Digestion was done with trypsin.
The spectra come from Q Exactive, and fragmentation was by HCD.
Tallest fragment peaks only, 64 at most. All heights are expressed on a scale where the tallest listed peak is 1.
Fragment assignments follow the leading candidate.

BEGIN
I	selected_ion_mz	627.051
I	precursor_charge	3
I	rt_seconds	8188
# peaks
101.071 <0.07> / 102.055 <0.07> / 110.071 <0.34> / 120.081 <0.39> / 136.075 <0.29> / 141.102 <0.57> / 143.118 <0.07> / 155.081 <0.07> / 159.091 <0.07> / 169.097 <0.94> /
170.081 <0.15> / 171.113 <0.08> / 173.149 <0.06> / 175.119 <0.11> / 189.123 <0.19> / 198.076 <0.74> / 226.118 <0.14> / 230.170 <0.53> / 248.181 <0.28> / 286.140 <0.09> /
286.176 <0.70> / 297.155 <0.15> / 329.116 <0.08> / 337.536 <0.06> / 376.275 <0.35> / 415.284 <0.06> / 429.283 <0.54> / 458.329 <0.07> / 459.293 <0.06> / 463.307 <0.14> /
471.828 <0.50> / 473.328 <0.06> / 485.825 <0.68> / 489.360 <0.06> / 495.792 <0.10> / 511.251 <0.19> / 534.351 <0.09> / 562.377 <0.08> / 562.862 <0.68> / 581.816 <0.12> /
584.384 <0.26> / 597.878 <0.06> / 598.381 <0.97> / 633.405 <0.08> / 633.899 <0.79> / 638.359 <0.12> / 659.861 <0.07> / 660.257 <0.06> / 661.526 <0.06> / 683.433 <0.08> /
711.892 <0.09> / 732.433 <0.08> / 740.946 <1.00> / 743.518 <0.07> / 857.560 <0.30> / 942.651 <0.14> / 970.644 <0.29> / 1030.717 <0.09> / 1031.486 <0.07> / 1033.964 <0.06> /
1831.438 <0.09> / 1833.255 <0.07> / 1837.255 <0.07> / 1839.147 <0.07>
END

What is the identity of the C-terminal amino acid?
The residue is valine (V).

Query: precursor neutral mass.
1878.131 Da [(m/z − 1.00728) × 3].

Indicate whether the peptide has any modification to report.
Yes. The peptide carries the following: a TMT 6/10/11-plex tag on the N-terminus and a TMT 6/10/11-plex tag on K1.

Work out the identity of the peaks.
y2 +AV 189.123
y3 +P 286.176
b3 +[TMT6plex]-K[TMT6plex]GV 743.518
b4 +N 857.560
b4²⁺ 429.283
b5 +L 970.644
b5²⁺ 485.825
b6²⁺ +P 534.351
b7²⁺ +G 562.862
b8²⁺ +A 598.381
b9²⁺ +A 633.899
b10²⁺ +V 683.433
b11²⁺ +D 740.946
y2-H2O 171.113
b11-NH3²⁺ 732.433
a5 942.651
PA-CO internal 141.102
PG internal 155.081
PA internal 169.097
PGA internal 226.118
AVD internal 286.140
PGAA internal 297.155
PGAAVD internal 511.251
tag ion 230.170

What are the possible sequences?
- [TMT6plex]-K[TMT6plex]GVNLPGAAVDLPAV 99%

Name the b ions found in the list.
b3, b4, b5, b6, b7, b8, b9, b10 and b11.